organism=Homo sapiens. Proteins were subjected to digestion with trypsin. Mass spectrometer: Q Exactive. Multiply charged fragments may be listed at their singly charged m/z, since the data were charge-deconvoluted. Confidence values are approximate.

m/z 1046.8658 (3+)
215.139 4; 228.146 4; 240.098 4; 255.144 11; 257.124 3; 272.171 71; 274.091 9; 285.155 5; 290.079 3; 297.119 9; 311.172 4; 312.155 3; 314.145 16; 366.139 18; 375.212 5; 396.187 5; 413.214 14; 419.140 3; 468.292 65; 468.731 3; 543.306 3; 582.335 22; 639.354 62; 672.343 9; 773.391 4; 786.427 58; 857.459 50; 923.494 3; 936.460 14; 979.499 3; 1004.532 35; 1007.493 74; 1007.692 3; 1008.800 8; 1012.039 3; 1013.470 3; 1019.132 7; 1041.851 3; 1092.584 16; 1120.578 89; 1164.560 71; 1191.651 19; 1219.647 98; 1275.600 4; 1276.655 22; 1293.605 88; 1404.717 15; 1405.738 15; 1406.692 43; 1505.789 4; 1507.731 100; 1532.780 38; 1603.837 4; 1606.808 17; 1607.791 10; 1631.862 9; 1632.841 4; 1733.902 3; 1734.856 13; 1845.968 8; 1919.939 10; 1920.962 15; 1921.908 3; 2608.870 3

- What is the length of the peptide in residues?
  It contains 28 residues.

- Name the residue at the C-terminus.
  R, arginine.

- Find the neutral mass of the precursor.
  (m/z − 1.00728) × 3 = 3137.576 Da.

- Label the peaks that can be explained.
  y2 272.171; y4 468.292; y5 582.335; y6 639.354; y7 786.427; y8 857.459; y9 1004.532; y10 1164.560; y11 1293.605; y12 1406.692; y13 1507.731; y14 1606.808; y15 1734.856; y17 1919.939; b2 228.146; b3 375.212; b5 543.306; b6 672.343; b7 773.391; b8 936.460; b8^2 468.731; b9 1007.493; b10 1120.578; b11 1219.647; b12 1276.655; b13 1404.717; b14 1532.780; b15 1631.862; b17 1845.968; b17^2 923.494; y2-NH3 255.144; y11-H2O 1275.600; b18-NH3^2 979.499; a10 1092.584; a11 1191.651; TL internal 215.139; QQ internal 257.124; VGQ internal 285.155; EC(+57.02) internal 290.079; NPV internal 311.172; GQQ internal 314.145; VGQQ internal 413.214

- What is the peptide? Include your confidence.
  ARFPAETYALVGQQVTLEC(+57.02)FAFGNPVPR - 0.99